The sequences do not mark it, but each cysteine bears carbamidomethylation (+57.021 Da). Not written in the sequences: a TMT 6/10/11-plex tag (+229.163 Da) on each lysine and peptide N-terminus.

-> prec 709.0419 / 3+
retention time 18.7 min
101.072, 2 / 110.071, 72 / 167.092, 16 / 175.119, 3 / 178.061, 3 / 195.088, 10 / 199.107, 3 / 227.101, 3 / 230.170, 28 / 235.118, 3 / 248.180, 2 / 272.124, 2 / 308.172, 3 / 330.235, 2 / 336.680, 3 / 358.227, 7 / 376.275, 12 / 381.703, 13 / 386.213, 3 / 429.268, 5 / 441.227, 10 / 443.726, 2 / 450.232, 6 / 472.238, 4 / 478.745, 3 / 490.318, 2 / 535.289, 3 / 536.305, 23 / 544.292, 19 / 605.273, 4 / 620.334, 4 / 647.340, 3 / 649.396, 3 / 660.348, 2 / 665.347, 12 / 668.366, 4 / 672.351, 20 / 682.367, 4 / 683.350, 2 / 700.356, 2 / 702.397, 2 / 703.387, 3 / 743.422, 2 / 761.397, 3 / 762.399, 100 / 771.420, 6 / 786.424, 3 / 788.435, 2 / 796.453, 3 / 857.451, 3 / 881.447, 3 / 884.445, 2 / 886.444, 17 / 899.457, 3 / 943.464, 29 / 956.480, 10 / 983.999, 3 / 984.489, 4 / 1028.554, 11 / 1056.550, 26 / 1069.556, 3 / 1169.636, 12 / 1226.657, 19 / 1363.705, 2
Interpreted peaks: 376.275 y1, 536.305 y2, 665.347 y3, 762.399 y4, 381.703 y4(2+), 899.457 y5, 450.232 y5(2+), 956.480 y6, 478.745 y6(2+), 1069.556 y7, 535.289 y7(2+), 620.334 y9(2+), 884.445 y14(2+), 358.227 b1, 429.268 b2, 544.292 b3, 672.351 b4, 771.420 b5, 886.444 b6, 943.464 b7, 1056.550 b8, 1169.636 b9, 1226.657 b10, 1363.705 b11, 682.367 b11(2+), 647.340 y3-H2O, 881.447 y5-H2O, 441.227 y5-H2O(2+), 330.235 a1, 743.422 a5, 1028.554 a8, 167.092 internal GH-CO, 195.088 internal GH, 199.107 internal PE-CO, 227.101 internal PE, 235.118 internal HP, 272.124 internal VDG, 308.172 internal IGH, 101.072 immonium Q, 110.071 immonium H, 230.170 tag ion
Top candidate: QADQVDGLIGHPECK
Conf.: very high
Calculated mass: 2124.1039 Da
Bond coverage: 14 of 14
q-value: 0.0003
Protein: Phospholipid-transporting ATPase (ATP11C, A0A8V0YUZ4)
Residues: 504-518
Organism: Gallus gallus

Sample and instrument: Sampled organism(s): Gallus gallus. The study examines how reticuloendotheliosis virus infection changes the proteome of the chicken bursa of Fabricius over time. Uninfected control chickens were compared with chickens 7, 14, 21 and 28 days after intraperitoneal infection, three chickens per group, using TMT labelling with all groups pooled in each multiplexed set. The sample: strain: specific-pathogen-free chicken; material: bursa of Fabricius; fraction: 5. Digest: trypsin. Tandem mass spectra were obtained on Q Exactive Plus by means of HCD fragmentation.